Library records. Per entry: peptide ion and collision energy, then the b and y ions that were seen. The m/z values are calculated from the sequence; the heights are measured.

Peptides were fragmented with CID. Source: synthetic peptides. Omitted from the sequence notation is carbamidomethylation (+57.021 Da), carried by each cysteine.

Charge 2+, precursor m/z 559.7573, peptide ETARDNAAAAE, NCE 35
219.098	28	y(2)
231.098	4	b(2)
290.135	10	y(3)
361.172	7	y(4)
415.194	3	b(8)++
432.209	3	y(5)
444.712	4	y(9)++
450.712	27	b(9)++
458.236	2	b(4)
486.231	100	b(10)++
495.236	2	y(10)++
546.252	6	y(6)
573.263	2	b(5)
687.306	2	b(6)
758.343	10	b(7)
829.380	25	b(8)
888.417	3	y(9)
900.417	50	b(9)
971.454	21	b(10)

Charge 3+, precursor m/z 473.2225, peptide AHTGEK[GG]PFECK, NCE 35
147.113	1	y(1)
209.103	13	b(2)
248.611	1	b(5)++
292.131	2	y(4)++
307.143	13	y(2)
310.151	4	b(3)
340.657	88	y(5)++
367.172	1	b(4)
369.680	48	b(6)++
418.206	10	b(7)++
436.186	10	y(3)
461.726	62	y(6)++
491.741	6	b(8)++
496.215	12	b(5)
554.758	8	y(8)++
556.262	9	b(9)++
583.254	10	y(4)
605.282	39	y(9)++
636.277	8	b(10)++
680.307	100	y(5)
738.353	16	b(6)

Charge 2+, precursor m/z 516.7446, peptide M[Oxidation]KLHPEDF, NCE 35
166.086	2	y(1)
263.644	12	b(4)++
276.138	4	b(2)
281.113	7	y(2)
376.692	10	b(6)++
389.222	6	b(3)
410.156	1	y(3)
434.205	65	b(7)++
443.227	9	y(7)++
507.209	100	y(4)
526.281	41	b(4)
623.333	1	b(5)
644.267	6	y(5)
752.376	11	b(6)
757.352	7	y(6)
867.403	2	b(7)
885.446	1	y(7)